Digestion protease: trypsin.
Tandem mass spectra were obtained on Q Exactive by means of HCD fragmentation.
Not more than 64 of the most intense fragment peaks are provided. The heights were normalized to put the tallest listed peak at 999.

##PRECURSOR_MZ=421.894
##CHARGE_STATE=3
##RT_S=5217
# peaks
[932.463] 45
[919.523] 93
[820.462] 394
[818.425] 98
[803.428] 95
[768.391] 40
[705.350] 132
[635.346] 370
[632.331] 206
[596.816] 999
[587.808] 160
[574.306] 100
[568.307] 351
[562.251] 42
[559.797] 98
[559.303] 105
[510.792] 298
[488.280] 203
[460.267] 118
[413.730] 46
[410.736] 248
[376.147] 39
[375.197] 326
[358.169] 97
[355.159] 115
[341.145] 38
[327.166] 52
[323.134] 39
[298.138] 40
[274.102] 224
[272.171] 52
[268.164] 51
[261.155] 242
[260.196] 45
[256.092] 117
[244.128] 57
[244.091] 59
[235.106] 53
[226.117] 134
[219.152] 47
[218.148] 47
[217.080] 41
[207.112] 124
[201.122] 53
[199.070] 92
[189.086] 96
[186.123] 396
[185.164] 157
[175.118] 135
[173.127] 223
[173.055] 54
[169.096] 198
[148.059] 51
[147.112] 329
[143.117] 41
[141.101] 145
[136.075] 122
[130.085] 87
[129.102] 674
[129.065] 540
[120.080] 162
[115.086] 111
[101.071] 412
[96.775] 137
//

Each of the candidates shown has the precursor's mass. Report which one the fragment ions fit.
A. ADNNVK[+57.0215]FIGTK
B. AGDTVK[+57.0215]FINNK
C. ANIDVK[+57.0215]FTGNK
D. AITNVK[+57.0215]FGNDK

Option: B; peptide: AGDTVK[+57.0215]FINNK. Ion matches (b and y): 2 for A, 14 for B, 3 for C and 2 for D.

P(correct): 90%
Peak identities: 101.071 [a2], 120.080 [immonium F], 129.065 [b2], 129.102 [y1-H2O], 130.085 [y1-NH3], 147.112 [y1], 173.055 [int(GD)], 173.127 [int(TV-CO)], 189.086 [int(DT-CO)], 199.070 [int(DT-H2O)], 201.122 [int(TV)], 217.080 [int(DT)], 244.091 [b3], 244.128 [y2-NH3], 256.092 [int(GDT-H2O)], 261.155 [y2], 274.102 [int(GDT)], 358.169 [y3-NH3], 375.197 [y3], 410.736 [y6(2+)], 460.267 [y7(2+)], 488.280 [y4], 510.792 [y8(2+)], 559.303 [y9-H2O(2+)], 559.797 [y9-NH3(2+)], 568.307 [y9(2+)], 587.808 [y10-H2O(2+)], 596.816 [y10(2+)], 632.331 [prec(2+)], 635.346 [y5], 803.428 [y6-NH3], 820.462 [y6], 919.523 [y7]